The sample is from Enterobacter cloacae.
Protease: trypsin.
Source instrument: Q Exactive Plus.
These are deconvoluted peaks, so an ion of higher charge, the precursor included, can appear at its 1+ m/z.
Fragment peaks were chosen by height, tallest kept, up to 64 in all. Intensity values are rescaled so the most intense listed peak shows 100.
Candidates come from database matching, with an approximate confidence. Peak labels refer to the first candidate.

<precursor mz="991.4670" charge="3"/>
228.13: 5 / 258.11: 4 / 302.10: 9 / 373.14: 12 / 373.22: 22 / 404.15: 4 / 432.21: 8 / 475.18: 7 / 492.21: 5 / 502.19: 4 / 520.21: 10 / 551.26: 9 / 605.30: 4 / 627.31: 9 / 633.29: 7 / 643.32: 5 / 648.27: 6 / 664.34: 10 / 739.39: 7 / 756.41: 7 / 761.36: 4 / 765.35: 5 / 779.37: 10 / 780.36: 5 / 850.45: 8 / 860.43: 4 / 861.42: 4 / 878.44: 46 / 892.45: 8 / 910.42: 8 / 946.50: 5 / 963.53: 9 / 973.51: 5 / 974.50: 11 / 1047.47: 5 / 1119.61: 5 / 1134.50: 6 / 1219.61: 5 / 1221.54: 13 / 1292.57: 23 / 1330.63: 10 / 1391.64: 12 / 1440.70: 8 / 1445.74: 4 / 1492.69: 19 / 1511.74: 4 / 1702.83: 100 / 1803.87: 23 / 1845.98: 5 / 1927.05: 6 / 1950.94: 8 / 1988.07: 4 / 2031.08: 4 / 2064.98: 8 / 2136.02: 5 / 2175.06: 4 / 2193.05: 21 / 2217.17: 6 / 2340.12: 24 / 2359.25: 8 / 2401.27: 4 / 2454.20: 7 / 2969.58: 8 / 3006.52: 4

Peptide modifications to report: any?
Yes. The peptide carries the following: carbamidomethylation on C23.

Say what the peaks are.
373.22 (y3), 910.42 (y7), 1047.47 (y8), 1134.50 (y9), 1221.54 (y10), 1292.57 (y11), 1391.64 (y12), 1492.69 (y13), 1702.83 (y15), 1803.87 (y16), 1950.94 (y17), 2064.98 (y18), 2136.02 (y19), 2193.05 (y20), 2340.12 (y21), 302.10 (b3), 373.14 (b4), 520.21 (b5), 633.29 (b6), 780.36 (b7), 2175.06 (y20-18), 502.19 (b5-18), 492.21 (a5), 258.11 (internal GEA)

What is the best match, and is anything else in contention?
DGEAFLFGANFTPLTVASSHYVC[Carbamidomethyl]DPTR
Chance of being right: 0.99

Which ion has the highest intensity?
m/z 1702.83 represents y15, namely the last 15 residues (PLTVASSHYVCDPTR), charge 1+.

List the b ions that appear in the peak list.
b3, b4, b5, b6 and b7.

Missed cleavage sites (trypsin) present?
No missed sites.